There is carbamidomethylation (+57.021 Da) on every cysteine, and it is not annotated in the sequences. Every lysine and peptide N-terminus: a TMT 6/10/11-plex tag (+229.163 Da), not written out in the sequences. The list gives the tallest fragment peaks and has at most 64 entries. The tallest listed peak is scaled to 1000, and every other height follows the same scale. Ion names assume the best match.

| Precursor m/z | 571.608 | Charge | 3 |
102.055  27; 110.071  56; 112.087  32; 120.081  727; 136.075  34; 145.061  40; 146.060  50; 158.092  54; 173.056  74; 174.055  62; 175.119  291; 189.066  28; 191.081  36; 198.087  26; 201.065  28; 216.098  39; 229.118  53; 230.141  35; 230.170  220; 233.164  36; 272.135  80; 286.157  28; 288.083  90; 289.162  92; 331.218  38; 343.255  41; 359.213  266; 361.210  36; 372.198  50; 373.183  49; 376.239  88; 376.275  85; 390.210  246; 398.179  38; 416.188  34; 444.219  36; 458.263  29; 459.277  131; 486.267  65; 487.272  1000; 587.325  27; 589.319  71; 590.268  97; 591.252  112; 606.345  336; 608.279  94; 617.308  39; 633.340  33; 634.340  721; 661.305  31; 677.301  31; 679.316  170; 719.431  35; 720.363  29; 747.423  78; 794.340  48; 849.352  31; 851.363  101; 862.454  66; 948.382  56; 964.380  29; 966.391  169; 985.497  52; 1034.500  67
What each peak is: [(102.055, "imm(E)"), (112.087, "imm(R-NH3)"), (120.081, "imm(F)"), (145.061, "int. DG-CO"), (158.092, "y1-NH3"), (173.056, "int. DG"), (175.119, "y1"), (198.087, "int. TN-H2O"), (216.098, "int. TN"), (229.118, "int. LD"), (230.170, "cleaved tag"), (272.135, "y2-NH3"), (288.083, "int. DGD"), (289.162, "y2"), (331.218, "a1"), (359.213, "b1"), (372.198, "y3-H2O"), (373.183, "y3-NH3"), (390.210, "y3"), (459.277, "a2"), (487.272, "b2"), (590.268, "y4-H2O"), (591.252, "y4-NH3"), (606.345, "a3"), (608.279, "y4"), (617.308, "b3-NH3"), (634.340, "b3"), (661.305, "y5-H2O"), (679.316, "y5"), (719.431, "a4"), (747.423, "b4"), (794.340, "y6"), (851.363, "y7"), (862.454, "b5"), (948.382, "y8-H2O"), (966.391, "y8"), (1034.500, "b7")]
Proposed peptides: {"EQFLDGDAW[Dioxidation]TNR": "90%"}
Elemental formula: C71[13C]4H110N19[15N]O26; Calculated monoisotopic mass: 1711.8005 Da; Backbone bonds with an ion: 11 of 11; Protein: Calreticulin (Calr, P18418); Position in protein: 25-36; Protein's organism: Rattus norvegicus; Precursor neutral mass: 1711.802 Da; Stretches of unproven order: none

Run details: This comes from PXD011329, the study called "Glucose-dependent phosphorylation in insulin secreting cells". This sample is of Rattus norvegicus origin. The study asks how glucose stimulation changes protein phosphorylation and kinase activity over time in insulin-secreting rat beta-cells. INS-1E cells were exposed to high glucose (16.7 mM) or kept at low glucose (2.5 mM) for 5, 30 and 60 min. Samples were TMT10plex-multiplexed, so each run holds several conditions, and both phospho-enriched and non-enriched fractions were analysed. Recorded for this sample: strain: INS-1E; material: cell lysate; medium: Krebs-Ringer bicarbonate HEPES buffer; multiplexed conditions: high glucose 16.7 mM and low glucose 2.5 mM at 5, 30 and 60 min. Digested with trypsin. Recorded on LTQ Orbitrap Elite.